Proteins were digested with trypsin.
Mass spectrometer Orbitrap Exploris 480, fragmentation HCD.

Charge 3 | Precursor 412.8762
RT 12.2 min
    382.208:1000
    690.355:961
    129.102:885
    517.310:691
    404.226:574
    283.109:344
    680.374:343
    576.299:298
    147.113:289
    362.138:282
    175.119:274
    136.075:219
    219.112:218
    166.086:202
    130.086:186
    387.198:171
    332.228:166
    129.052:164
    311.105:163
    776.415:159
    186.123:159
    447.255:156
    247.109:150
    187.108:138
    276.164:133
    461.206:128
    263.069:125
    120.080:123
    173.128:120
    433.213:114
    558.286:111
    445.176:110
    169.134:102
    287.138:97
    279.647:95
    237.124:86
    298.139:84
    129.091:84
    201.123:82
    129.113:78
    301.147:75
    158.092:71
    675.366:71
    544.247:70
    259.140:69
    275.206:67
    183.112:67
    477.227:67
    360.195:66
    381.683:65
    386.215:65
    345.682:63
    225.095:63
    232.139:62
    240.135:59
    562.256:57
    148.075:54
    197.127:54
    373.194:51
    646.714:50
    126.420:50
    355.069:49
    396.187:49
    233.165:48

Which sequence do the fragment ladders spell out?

The precursor appears at m/z 412.8762 with charge 3+; its neutral mass is 1235.607 Da.

The y-ion series, read from the C-terminus, with a start of 19.018 (water plus a proton):
y1 147.113: +128.095 = K
y2 275.206: +128.093 = K
y3 332.228: +57.022 = G
y4 447.255: +115.027 = D
y5 576.299: +129.044 = E
y6 675.366: +99.067 = V
y7 776.415: +101.049 = T
The last y ion falls 460.20 short of MH+, which corresponds to an unresolved gap

Reading the b ions from the N-terminus, with a proton (1.007) as the start:
b2 247.109: +246.102 = possibly M(+15.99) + V (order not shown)
b3 362.138: +115.029 = D
b4 461.206: +99.068 = V
b5 562.256: +101.050 = T

Sequence with mass gaps: [246.102]DVTVEDGKK.

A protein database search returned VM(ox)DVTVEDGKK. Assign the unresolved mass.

- VM(ox): calculated 246.104, observed 246.102
Peptide mass: 1235.607 Da (calculated).

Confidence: near certain
Annotation: 129.102 y1-H2O+ | 576.299 y5+ | 147.113 y1+ | 362.138 b3+ | 219.112 a2+ | 130.086 y1-NH3+ | 332.228 y3+ | 776.415 y7+ | 447.255 y4+ | 247.109 b2+ | 461.206 b4+ | 433.213 a4+ | 558.286 y5-H2O+ | 279.647 y5-H2O++ | 298.139 b3-CH4SO+ | 675.366 y6+ | 544.247 b5-H2O+ | 275.206 y2+ | 183.112 b2-CH4SO+ | 562.256 b5+